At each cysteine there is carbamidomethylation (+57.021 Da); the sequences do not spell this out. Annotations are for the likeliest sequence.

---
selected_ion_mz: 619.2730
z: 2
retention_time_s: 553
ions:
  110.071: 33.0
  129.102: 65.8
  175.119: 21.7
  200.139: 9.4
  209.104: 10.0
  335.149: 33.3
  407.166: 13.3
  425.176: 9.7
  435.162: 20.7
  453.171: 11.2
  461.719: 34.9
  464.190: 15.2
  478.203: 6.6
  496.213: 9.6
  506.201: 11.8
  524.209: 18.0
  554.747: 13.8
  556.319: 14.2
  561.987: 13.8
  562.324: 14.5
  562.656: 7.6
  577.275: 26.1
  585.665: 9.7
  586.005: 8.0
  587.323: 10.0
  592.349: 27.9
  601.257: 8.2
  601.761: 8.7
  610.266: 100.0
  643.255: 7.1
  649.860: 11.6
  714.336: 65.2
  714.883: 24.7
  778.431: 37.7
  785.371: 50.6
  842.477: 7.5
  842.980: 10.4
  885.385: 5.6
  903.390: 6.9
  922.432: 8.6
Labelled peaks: {"y1": 175.119, "y2": 335.149, "y3": 464.190, "y4": 577.275, "y5": 714.336, "y6": 785.371, "y7": 922.432, "y7++": 461.719, "y9++": 554.747, "b4": 453.171, "b5": 524.209, "b8": 903.390, "b4-H2O": 435.162, "b5-H2O": 506.201, "b6-H2O": 643.255, "b8-H2O": 885.385, "a4": 425.176, "a5": 496.213, "precursor-H2O++": 610.266, "int HA": 209.104, "Imm-H": 110.071}
Possible identities: {"EGEHAHLECR": 0.99}
Precursor mass error: +0.7 ppm; Share of listed intensity explained: 62%; Bonds covered: 8 of 9; Residues the ladder does not order: G2-E3

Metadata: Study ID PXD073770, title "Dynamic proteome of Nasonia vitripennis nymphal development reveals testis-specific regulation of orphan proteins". Sample origin: Nasonia vitripennis. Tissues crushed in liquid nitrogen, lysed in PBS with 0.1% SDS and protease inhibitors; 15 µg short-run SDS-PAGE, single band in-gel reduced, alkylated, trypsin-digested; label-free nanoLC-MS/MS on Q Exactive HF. Digestion protease: trypsin. Acquisition was done on Q Exactive HF.